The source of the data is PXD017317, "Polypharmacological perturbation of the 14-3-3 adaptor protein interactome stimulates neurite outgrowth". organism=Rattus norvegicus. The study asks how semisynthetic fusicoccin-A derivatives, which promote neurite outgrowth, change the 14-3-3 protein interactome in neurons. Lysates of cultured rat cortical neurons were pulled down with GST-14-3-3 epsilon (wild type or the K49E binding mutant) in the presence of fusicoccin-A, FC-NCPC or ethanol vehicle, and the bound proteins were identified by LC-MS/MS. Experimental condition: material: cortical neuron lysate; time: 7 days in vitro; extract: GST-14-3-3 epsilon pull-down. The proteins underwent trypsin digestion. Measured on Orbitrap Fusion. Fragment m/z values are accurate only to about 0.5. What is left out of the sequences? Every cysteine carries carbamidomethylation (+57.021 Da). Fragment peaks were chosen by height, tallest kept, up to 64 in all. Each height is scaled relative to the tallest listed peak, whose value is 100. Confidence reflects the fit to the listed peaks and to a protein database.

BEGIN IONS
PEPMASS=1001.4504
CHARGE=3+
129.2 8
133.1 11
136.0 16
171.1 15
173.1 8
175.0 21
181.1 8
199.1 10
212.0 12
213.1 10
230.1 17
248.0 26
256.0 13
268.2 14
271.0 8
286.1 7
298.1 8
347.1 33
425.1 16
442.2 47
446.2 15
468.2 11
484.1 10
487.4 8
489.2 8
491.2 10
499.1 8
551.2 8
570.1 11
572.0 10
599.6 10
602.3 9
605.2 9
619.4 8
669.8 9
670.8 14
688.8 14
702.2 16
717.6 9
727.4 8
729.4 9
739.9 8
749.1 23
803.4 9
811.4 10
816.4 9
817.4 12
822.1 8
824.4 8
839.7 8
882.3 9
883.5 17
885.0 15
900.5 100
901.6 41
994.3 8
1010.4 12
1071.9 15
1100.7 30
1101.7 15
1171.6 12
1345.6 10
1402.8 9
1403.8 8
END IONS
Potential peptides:
  SCVYSPTSPCTCTVGSSATVPTMEGPLR (fairly high, 90%)
Molecular formula: C123H200N34O45S4
Calculated monoisotopic mass: 3001.3290 Da
Share of listed intensity explained: 46%
Bond coverage: 11 of 27
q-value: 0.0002
Measured neutral mass: 3001.329 Da
Residues the ladder does not order: S1-C2, Y4-V14, T19-V20, T22-M23, G25-L27
Peak assignments:
ion	m/z
Imm-Y	136.0
y1	175.0
b2-H2O	230.1
b2	248.0
y5 2+	286.1
b3	347.1
y4-NH3	425.1
y4	442.2
y10 2+	551.2
y6 or y14 2+	702.2
y7	803.4
y8	900.5
y8 isotope	901.6
y10 or b21 2+	1100.7
y11	1171.6
y13	1345.6
y14	1402.8
y14 isotope	1403.8